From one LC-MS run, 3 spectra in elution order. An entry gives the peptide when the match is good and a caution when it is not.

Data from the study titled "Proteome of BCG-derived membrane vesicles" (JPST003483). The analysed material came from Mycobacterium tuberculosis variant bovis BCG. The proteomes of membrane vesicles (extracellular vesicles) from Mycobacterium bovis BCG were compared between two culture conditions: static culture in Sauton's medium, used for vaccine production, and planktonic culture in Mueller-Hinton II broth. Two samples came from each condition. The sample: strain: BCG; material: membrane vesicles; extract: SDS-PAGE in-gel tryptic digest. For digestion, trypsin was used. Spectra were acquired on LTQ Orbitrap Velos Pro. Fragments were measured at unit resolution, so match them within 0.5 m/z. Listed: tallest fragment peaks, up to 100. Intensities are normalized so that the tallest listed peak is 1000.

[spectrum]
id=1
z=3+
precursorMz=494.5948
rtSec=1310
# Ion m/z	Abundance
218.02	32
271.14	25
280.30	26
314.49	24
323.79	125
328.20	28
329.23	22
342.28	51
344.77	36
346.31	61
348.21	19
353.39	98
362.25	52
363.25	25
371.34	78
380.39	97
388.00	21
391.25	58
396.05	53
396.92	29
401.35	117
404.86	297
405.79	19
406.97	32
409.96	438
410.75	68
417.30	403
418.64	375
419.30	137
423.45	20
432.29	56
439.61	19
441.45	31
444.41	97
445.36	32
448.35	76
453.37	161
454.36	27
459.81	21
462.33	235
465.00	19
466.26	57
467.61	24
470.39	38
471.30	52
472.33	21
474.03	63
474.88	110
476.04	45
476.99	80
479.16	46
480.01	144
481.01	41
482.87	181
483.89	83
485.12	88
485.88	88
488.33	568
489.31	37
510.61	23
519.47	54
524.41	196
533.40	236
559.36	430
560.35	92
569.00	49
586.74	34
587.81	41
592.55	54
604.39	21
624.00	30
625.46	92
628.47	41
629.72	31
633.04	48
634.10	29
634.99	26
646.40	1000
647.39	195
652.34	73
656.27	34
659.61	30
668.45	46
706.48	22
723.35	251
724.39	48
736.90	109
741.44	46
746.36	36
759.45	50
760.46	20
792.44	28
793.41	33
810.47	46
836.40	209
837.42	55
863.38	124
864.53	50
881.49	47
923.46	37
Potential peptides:
#1 TLH[Carbamidomethyl]DQALSAAAQAK (prob. 55%)
#2 [Carbamidomethyl]-TLHDQALSAAAQAK (prob. 15%)
Ions assigned, assuming the first: [(323.79, "y7 2+"), (346.31, "y3"), (380.39, "y8 2+"), (391.25, "b3-H2O"), (409.96, "b7-H2O 2+"), (417.30, "y4"), (418.64, "b7 2+"), (453.37, "b8-H2O 2+"), (462.33, "b8 2+"), (480.01, "y10 2+"), (488.33, "y5"), (489.31, "y5 M+1"), (524.41, "b10-H2O 2+ or b4"), (533.40, "b10 2+"), (559.36, "y6"), (560.35, "y6 M+1"), (625.46, "y12-H2O 2+"), (646.40, "y7"), (647.39, "y7 M+1"), (652.34, "b5"), (723.35, "b6"), (724.39, "b6 M+1"), (759.45, "y8"), (760.46, "y8 M+1"), (836.40, "b7"), (837.42, "b7 M+1"), (923.46, "b8")]

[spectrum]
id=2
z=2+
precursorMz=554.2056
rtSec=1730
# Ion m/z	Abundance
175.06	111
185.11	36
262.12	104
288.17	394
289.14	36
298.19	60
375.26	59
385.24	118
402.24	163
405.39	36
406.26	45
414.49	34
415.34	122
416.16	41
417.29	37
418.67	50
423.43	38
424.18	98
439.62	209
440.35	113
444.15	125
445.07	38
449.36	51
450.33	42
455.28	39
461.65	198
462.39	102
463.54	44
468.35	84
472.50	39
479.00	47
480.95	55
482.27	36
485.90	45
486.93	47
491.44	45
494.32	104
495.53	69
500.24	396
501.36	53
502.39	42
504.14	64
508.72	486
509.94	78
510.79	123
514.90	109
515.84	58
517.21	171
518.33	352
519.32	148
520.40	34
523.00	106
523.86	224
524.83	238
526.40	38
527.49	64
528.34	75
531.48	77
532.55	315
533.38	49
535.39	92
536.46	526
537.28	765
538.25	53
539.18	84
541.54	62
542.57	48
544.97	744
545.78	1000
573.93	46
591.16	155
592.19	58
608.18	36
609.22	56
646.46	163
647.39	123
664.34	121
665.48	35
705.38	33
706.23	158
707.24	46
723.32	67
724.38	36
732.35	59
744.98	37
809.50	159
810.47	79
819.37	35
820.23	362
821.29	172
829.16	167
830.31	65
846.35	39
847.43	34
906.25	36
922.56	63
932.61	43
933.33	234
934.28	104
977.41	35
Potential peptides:
#1 FNEFDNLR, carrying an iron(III) ion in place of three protons (+52.911 Da) at an undetermined site (prob. 90%)
Ions assigned: [(175.06, "y1"), (262.12, "b2"), (288.17, "y2"), (385.24, "y3-NH3"), (402.24, "y3"), (444.15, "b3"), (445.07, "b3 M+1"), (500.24, "y4-NH3"), (501.36, "y4-NH3 M+1"), (517.21, "y4"), (544.97, "precursor-H2O 2+"), (591.16, "b4"), (592.19, "b4 M+1"), (664.34, "y5"), (665.48, "y5 M+1"), (706.23, "b5"), (707.24, "b5 M+1"), (820.23, "b6"), (821.29, "b6 M+1"), (846.35, "y6"), (933.33, "b7"), (934.28, "b7 M+1")]

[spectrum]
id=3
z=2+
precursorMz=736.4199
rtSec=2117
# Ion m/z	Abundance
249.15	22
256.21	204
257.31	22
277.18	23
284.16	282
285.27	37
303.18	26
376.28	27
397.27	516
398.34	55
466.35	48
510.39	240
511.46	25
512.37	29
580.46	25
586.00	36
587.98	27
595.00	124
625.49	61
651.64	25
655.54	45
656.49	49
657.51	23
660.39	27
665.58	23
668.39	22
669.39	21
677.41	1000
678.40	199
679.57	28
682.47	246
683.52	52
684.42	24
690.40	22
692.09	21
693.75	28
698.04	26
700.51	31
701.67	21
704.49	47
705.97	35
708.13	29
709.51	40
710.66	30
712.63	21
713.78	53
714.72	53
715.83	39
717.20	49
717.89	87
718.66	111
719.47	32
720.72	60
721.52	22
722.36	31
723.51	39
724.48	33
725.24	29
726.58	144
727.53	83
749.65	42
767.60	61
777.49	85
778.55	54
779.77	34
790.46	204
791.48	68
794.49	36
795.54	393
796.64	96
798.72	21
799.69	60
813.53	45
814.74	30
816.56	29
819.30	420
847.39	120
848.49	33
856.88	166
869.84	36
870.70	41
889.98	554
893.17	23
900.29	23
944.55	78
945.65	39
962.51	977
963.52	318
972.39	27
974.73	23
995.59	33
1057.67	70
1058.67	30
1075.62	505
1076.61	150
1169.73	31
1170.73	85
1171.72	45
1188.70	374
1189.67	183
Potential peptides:
#1 [Carbamidomethyl]-ILLLDGLPNYQR (prob. 70%)
Ions assigned: [(256.21, "a2"), (284.16, "b2"), (303.18, "y2"), (397.27, "b3"), (398.34, "b3 M+1"), (466.35, "y3"), (510.39, "b4"), (511.46, "b4 M+1"), (580.46, "y4"), (595.00, "y10 2+"), (625.49, "b5"), (660.39, "y5-NH3"), (677.41, "y5"), (678.40, "y5 M+1"), (682.47, "b6"), (683.52, "b6 M+1"), (777.49, "b7-H2O"), (778.55, "b7-H2O M+1"), (790.46, "y6"), (791.48, "y6 M+1"), (795.54, "b7"), (796.64, "b7 M+1"), (847.39, "y7"), (848.49, "y7 M+1"), (944.55, "y8-H2O"), (945.65, "y8-H2O M+1"), (962.51, "y8"), (963.52, "y8 M+1"), (1057.67, "y9-H2O"), (1058.67, "y9-H2O M+1"), (1075.62, "y9"), (1076.61, "y9 M+1"), (1169.73, "b10"), (1170.73, "y10-H2O"), (1188.70, "y10"), (1189.67, "y10 M+1")]